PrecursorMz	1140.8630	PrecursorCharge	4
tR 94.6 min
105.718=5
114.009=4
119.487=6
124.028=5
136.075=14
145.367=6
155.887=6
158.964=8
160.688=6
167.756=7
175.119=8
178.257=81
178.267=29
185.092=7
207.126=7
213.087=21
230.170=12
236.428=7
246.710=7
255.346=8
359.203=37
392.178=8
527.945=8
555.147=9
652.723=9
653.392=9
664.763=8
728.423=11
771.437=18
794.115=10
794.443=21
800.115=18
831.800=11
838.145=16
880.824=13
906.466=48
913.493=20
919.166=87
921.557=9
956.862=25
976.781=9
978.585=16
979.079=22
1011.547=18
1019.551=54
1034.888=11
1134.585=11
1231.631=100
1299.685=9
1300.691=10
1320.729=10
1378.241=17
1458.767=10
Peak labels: 175.119: y1 +R | 359.203: y3 +PS | 906.466: y8 | 1019.551: y9 +L | 1134.585: y10 +D | 1231.631: y11 +P | 1458.767: y13 +NI | 921.557: b8^2+ | 978.585: b9^2+ +N | 652.723: b9^3+ | 800.115: b13^3+ | 1320.729: b15^2+ +IE | 880.824: b15^3+ | 1378.241: b16^2+ +D | 919.166: b16^3+ | 956.862: b17^3+ +I | 1034.888: b19^3+ +YA | 185.092: int. PS | 213.087: int. PD | 136.075: immonium Y | 979.079: b9^2+ 13C
Peptide call: [TMTpro]-SVK[TMTpro]VEK[TMTpro]EENPEESIEDIYANIPDLPSSYIPSR (confidence 0.90)
Elemental formula: C184[13C]21H326N42[15N]6O67
Precursor mass error: +2.7 ppm
Share of listed intensity explained: 58%
Backbone bonds with an ion: 13 of 31
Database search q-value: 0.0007
Protein: Palmdelphin (Palmd, Q9JHU2)
Residues: 123-154
Species: Mus musculus
Observed mass: 4559.423 Da
Order not fixed by the main ion series: S1-E8, P10-S13, I14-E15, Y18-A19, N20-I21, P25-I29, P30-S31

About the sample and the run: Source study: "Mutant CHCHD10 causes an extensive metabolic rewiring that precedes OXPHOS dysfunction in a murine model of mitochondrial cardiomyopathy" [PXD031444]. This one is from Mus musculus. Sample details: material: heart. Proteins were cut into peptides with trypsin. Data were collected with HCD fragmentation on Orbitrap Fusion Lumos.